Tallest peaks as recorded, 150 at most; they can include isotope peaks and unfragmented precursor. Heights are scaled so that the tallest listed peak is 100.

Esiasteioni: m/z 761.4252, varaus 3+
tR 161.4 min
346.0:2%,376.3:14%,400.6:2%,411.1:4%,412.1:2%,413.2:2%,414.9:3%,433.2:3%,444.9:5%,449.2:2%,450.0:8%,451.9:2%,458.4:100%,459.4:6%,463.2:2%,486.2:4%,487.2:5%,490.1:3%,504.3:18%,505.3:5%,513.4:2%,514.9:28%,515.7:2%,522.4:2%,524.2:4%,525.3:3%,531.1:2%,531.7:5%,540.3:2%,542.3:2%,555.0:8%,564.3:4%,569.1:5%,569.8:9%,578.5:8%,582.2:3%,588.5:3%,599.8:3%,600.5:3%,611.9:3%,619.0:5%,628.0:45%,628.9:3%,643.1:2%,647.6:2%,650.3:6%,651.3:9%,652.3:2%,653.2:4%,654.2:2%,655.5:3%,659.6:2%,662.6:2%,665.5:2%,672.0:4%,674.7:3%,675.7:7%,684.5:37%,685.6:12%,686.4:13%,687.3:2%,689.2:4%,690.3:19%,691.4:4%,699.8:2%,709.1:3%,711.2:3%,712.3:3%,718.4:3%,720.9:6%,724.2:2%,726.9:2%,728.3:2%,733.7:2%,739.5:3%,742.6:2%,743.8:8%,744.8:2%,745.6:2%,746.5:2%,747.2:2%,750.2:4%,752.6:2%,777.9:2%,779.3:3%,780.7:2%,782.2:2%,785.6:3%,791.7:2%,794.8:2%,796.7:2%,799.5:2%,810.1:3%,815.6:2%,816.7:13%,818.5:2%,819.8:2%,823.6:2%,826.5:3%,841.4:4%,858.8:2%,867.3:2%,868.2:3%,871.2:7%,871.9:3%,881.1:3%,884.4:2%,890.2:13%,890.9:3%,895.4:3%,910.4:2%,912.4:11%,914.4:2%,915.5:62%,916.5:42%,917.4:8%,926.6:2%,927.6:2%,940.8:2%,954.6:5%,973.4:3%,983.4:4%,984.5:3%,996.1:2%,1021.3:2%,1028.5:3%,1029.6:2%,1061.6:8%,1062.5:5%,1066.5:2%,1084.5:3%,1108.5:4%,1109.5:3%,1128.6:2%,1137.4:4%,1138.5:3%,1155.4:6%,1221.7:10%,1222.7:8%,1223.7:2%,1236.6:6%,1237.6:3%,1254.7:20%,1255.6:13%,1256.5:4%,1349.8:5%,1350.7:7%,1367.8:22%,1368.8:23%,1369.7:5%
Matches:
1) EIADLGEALATAVIPQWQK[+229.1629] (confident)
Monoisotopic mass: 2281.2521 Da
Precursor error: +0.7 ppm
Explained intensity: 51%
Backbone bonds with an ion: 9 of 18
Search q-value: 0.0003
Neutral mass: 2281.254 Da
Order not fixed by the main ion series: E1-L5, G6-E7, A8-L9, A10-T11, A12-V13, P15-Q16
Peaks accounted for: 376.3 -> y1+, 458.4 -> y5++, 504.3 -> y2+, 505.3 -> y2+ isotope, 514.9 -> y6++, 542.3 -> b5+, 628.0 -> b13++, 684.5 -> b14++, 690.3 -> y3+, 691.4 -> y3+ isotope, 728.3 -> b7+, 890.2 -> b17++, 912.4 -> b9+, 915.5 -> y5+, 916.5 -> y5+ isotope, 1028.5 -> y6+, 1029.6 -> y6+ isotope, 1084.5 -> b11+, 1254.7 -> b13+, 1255.6 -> b13+ isotope, 1367.8 -> b14+, 1368.8 -> b14+ isotope

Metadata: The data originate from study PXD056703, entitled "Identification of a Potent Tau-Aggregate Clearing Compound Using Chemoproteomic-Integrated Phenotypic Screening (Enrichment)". Species of origin: Homo sapiens. The sample: strain: SH-SY5Y; material: cell lysate; extract: streptavidin enrichment of probe-labelled proteins. Peptides were generated by digestion with trypsin. Fragmentation was carried out by CID, with Orbitrap Fusion Lumos as the instrument. Expect fragment mass errors of up to 0.5 m/z.